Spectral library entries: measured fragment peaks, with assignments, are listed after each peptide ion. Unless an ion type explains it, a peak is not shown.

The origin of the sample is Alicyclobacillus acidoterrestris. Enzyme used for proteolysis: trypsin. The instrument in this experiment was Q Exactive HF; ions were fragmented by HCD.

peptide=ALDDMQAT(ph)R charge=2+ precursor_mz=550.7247
<peaks>
* m=157.133 h=100 "a2"
* m=175.119 h=23 "y1"
* m=185.128 h=32 "b2"
* m=258.156 h=7 "y2-H3PO4"
* m=300.155 h=9 "b3"
* m=329.192 h=19 "y3-H3PO4"
* m=352.162 h=3 "y6-H3PO4++"
* m=409.676 h=3 "y7-H3PO4++"
* m=466.221 h=5 "y8-H3PO4++"
* m=537.220 h=4 "y4-H2O"
* m=538.202 h=9 "y4-NH3"
* m=555.227 h=4 "y4"
* m=588.293 h=29 "y5-H3PO4"
* m=686.265 h=10 "y5"
* m=703.319 h=50 "y6-H3PO4"
* m=801.293 h=20 "y6"
* m=818.346 h=87 "y7-H3PO4"
* m=898.310 h=6 "y7-H2O"
* m=916.322 h=36 "y7"
</peaks>
Est. probability: 0.99